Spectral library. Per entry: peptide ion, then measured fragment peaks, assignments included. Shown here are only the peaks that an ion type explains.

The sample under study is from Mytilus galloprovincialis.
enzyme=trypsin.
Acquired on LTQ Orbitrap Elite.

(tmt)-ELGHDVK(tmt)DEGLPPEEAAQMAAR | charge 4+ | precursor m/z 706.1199
```
(175.119, 207) y1
(230.170, 312) intact tag
(448.235, 119) y4
(453.200, 91) int(PPEE)
(529.319, 129) b3
(576.289, 109) y5
(647.331, 259) y6
(718.367, 166) y7
(781.398, 109) b5
(847.409, 401) y8
(880.470, 90) b6
(976.446, 317) y9
(1073.501, 1000) y10
(1170.553, 234) y11
```
Conf.: 0.99